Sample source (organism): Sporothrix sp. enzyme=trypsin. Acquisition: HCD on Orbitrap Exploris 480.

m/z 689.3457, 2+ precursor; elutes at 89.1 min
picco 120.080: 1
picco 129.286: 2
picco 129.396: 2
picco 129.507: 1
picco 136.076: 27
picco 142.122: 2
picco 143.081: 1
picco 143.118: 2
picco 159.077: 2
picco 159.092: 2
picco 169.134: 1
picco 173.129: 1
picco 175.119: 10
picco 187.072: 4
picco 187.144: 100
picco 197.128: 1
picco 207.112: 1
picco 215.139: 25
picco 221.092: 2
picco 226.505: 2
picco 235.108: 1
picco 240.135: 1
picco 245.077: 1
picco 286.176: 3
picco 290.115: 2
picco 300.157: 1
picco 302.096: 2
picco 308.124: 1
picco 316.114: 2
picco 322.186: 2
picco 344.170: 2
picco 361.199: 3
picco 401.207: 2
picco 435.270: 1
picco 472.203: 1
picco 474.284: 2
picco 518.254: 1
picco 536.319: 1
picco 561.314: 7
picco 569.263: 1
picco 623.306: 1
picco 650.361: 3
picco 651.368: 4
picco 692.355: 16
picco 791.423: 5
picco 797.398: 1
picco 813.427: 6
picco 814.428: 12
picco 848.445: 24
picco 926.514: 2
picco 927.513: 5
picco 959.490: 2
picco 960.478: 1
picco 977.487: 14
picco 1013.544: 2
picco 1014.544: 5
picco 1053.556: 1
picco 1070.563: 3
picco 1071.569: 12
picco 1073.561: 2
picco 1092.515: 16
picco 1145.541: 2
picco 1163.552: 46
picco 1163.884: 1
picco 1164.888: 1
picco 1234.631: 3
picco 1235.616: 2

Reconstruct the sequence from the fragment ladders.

With a charge of 2+, the precursor at m/z 689.3457 amounts to 1376.677 Da as a neutral molecule.

The y series goes from the C-terminus, and its starting value is water plus a proton (19.018):
y1 175.119: +156.101 = R
y2 361.199: +186.080 = W
y3 474.284: +113.085 = L/I
y4 561.314: +87.030 = S
y5 692.355: +131.041 = M
y6 791.423: +99.068 = V
y7 848.445: +57.022 = G
y8 977.487: +129.042 = E
y9 1092.515: +115.028 = D
y10 1163.552: +71.037 = A
From the last y ion to the intact peptide (MH+): 214.13 = a gap that fits L/I + T (order open)

In the b series, reading runs from the N-terminus and begins at a proton (1.007):
b2 215.139: +214.132 = a gap that fits L/I + T (order open)
b3 286.176: +71.037 = A
b4 401.207: +115.031 = D

Result: <214.132>ADEGVMSLWR, incomplete where a mass is shown. L = Leu or Ile.

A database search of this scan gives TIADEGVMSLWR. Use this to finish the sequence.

- TI: calculated 214.132, observed 214.132
Whole peptide: calculated 1376.676 Da, measured 1376.677.

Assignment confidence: 0.99
Fragment matches: 159.077 [int AD-28], 159.092 [imm. W], 175.119 [y1], 187.072 [int AD], 187.144 [a2], 197.128 [b2-18], 215.139 [b2], 245.077 [int DE], 286.176 [b3], 300.157 [int IAD], 302.096 [int DEG], 316.114 [int ADE], 344.170 [y2-17], 361.199 [y2], 401.207 [b4], 474.284 [y3], 561.314 [y4], 692.355 [y5], 791.423 [y6], 848.445 [y7], 977.487 [y8], 1092.515 [y9], 1145.541 [y10-18], 1163.552 [y10]